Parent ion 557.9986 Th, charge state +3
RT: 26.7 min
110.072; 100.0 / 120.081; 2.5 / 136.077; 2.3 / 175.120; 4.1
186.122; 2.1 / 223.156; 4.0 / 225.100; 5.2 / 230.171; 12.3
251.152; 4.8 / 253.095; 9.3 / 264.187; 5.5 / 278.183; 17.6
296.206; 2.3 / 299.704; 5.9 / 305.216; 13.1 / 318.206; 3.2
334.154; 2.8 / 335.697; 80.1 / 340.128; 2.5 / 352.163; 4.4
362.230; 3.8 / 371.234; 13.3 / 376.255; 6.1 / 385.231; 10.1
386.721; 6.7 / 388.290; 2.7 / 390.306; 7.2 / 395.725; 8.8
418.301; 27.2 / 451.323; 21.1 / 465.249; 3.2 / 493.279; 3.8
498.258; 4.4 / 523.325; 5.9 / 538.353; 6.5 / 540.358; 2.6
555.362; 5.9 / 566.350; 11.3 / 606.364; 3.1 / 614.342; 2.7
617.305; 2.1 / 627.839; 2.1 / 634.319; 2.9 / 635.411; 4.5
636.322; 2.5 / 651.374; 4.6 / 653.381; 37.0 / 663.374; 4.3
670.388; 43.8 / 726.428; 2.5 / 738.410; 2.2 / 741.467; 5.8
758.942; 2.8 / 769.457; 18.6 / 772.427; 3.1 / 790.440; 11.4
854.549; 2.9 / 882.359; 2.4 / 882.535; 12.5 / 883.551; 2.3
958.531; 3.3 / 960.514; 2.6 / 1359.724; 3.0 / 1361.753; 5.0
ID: [TMTpro]-LHDVLHSDK[TMTpro]
Estimated confidence: 99%
Alternative assignments: -
Formula: C62[13C]14H124N16[15N]4O21
Monoisotopic mass: 1670.9601 Da
Precursor mass error: +8.3 ppm
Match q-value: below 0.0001
Protein match: Cyclin-dependent kinase 5 (Cdk5, P49615)
Stretches of unproven order: none
Explained peaks:
m/z 110.07: imm. H
m/z 223.16: int LH-CO
m/z 225.10: int HS
m/z 251.15: int LH
m/z 253.10: int HD
m/z 278.18: b2^2
m/z 305.22: whole tag
m/z 335.70: b3^2
m/z 340.13: int HSD
m/z 352.16: int HDV
m/z 385.23: b4^2
m/z 386.72: y4-H2O^2
m/z 390.31: a1
m/z 395.73: y4^2
m/z 418.30: b1
m/z 451.32: y1
m/z 465.25: int HDVL
m/z 555.36: b2
m/z 566.35: y2
m/z 627.84: y8^2
m/z 653.38: y3
m/z 670.39: b3
m/z 769.46: b4
m/z 772.43: y4-H2O
m/z 790.44: y4
m/z 854.55: a5
m/z 882.54: b5

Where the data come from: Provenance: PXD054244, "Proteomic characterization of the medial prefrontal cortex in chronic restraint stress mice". Sampled organism(s): Mus musculus. Sample conditions: material: medial prefrontal cortex. Proteins were cut into peptides with trypsin. Run on Orbitrap Fusion Lumos.